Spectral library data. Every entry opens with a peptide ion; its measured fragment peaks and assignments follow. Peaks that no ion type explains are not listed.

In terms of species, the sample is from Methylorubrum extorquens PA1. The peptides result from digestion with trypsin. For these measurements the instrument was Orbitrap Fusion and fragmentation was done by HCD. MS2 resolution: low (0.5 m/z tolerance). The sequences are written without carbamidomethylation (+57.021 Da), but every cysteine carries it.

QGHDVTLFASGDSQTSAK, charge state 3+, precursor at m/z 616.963
120.23 (1.000) F immonium
200.11 (0.246) y2-H2O
406.16 (0.326) y4
440.90 (0.378) y9^2
449.98 (0.251) b8^2
537.08 (0.209) b5
620.36 (0.295) b6-H2O
638.26 (0.265) b6
734.35 (0.235) b7-NH3
736.46 (0.224) y7
751.46 (0.676) b7
752.38 (0.386) b7+i
793.56 (0.572) y8
794.42 (0.337) y8+i
880.49 (0.467) y9
881.44 (0.693) b8-NH3
951.48 (0.490) y10
952.63 (0.191) y10+i
Reliability: 99%